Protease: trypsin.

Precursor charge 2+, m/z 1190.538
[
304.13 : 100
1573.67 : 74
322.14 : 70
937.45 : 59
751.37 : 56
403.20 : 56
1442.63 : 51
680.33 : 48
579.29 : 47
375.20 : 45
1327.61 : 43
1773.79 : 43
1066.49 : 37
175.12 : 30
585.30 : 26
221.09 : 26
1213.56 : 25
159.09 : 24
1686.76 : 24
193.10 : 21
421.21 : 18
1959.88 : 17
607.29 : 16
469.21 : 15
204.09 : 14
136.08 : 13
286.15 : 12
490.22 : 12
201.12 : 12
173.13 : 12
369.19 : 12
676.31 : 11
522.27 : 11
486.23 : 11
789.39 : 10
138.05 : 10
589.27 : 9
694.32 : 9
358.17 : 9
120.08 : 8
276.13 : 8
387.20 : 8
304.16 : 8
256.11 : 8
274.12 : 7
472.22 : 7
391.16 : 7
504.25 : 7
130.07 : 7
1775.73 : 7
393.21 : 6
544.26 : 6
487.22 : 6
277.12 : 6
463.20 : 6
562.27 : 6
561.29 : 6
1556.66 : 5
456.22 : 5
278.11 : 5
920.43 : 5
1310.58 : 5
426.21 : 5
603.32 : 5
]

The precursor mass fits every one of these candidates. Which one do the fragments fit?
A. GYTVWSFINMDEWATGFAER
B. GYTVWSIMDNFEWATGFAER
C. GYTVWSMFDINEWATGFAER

Which one? B, GYTVWSIMDNFEWATGFAER.

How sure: 99%
Peak assignments:
ion	m/z
y1	175.12
y2	304.16
y3	375.20
y4	522.27
y5	579.29
y6	680.33
y7	751.37
y8	937.45
y9	1066.49
y10	1213.56
y11	1327.61
y12	1442.63
y13	1573.67
y14	1686.76
y15	1773.79
y16	1959.88
b2	221.09
b3	322.14
b4	421.21
b5	607.29
b6	694.32
y2-H2O	286.15
y3-NH3	358.17
y5-NH3	562.27
y11-NH3	1310.58
y13-NH3	1556.66
b3-H2O	304.13
b4-H2O	403.20
b5-H2O	589.27
b6-H2O	676.31
b7-H2O	789.39
b8-H2O	920.43
a2	193.10
a4	393.21
internal-TV-CO	173.13
internal-TV	201.12
internal-WS-H2O	256.11
internal-WS	274.12
internal-GFA	276.13
internal-FE	277.12
internal-TVW-H2O	369.19
internal-TVW	387.20
internal-NFE	391.16
internal-FEW	463.20
Imm-F	120.08
Imm-Y	136.08
Imm-W	159.09